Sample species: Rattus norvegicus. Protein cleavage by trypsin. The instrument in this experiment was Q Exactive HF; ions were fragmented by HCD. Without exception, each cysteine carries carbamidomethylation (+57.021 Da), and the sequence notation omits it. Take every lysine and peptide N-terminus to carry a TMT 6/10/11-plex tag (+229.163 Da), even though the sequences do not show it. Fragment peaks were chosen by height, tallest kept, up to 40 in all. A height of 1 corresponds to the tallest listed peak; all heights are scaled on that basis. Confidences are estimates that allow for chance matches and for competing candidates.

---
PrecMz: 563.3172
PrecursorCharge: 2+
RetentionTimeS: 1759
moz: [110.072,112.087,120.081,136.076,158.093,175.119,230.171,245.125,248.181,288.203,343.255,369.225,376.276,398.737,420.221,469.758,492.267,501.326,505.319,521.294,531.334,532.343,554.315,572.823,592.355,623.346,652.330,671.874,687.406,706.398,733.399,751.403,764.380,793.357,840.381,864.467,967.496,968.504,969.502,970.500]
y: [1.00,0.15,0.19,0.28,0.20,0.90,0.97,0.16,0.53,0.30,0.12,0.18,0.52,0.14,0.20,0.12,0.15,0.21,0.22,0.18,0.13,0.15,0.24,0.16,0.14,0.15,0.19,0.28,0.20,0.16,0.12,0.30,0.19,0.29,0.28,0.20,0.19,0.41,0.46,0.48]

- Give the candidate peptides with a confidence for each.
  1. YQMVISR - very strong

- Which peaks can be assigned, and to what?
  175.119 -> y1, 733.399 -> y6, 521.294 -> b2, 652.330 -> b3, 751.403 -> b4, 158.093 -> y1-NH3, 245.125 -> y2-NH3, 554.315 -> prec-H2O 2+, 112.087 -> imm(R-NH3), 136.076 -> imm(Y), 230.171 -> whole tag

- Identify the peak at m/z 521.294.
  The ion at m/z 521.294 is b2, corresponding to the first 2 residues (YQ), charge 1+.

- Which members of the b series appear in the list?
  b2, b3 and b4.

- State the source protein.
  RCG25289 (Epm2aip1, A6I3J2), residues 461 to 467.

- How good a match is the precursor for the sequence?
  The calculated m/z equals 563.3180; accordingly, the error equals -1.5 ppm.